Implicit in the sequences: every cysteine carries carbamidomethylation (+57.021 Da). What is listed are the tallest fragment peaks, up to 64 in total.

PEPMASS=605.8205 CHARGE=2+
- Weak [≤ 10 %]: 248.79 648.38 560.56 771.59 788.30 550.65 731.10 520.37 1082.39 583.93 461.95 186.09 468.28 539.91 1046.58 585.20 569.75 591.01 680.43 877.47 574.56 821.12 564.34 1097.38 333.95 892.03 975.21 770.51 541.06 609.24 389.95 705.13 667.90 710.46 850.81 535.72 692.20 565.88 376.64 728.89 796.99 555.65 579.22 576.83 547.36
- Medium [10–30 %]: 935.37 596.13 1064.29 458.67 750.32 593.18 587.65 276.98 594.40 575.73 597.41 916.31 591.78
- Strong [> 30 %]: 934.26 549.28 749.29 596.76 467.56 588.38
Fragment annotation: 389.95 [y4], 648.38 [y6 +EE], 749.29 [y7 +T], 877.47 [y8 +K], 934.26 [y9 +G], 467.56 [y9^2], 1097.38 [y10 +Y], 549.28 [y10^2], 276.98 [b2 +IY], 333.95 [b3 +G], 461.95 [b4 +K], 692.20 [b6 +TE], 821.12 [b7 +E], 1064.29 [b10 +ATA], 916.31 [y9-H2O], 458.67 [y9-H2O^2], 975.21 [b9-H2O], 248.79 [a2], 596.76 [parent-H2O^2], 750.32 [y7 13C], 935.37 [y9 13C]
First choice: IYGKTEEATAK
Match confidence: near certain
Modified residues: none | Formula: C53H87N13O19 | Precursor mass error: +1.9 ppm | Cleavages seen: 8 of 10 | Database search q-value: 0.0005 | Protein's organism: Trichococcus patagoniensis | Measured neutral mass: 1209.626 Da

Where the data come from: Sample from Trichococcus patagoniensis. Digestion was done with trypsin. How were the spectra acquired? On LTQ Orbitrap, using CID. Fragments were measured at unit resolution, so match them within 0.5 m/z.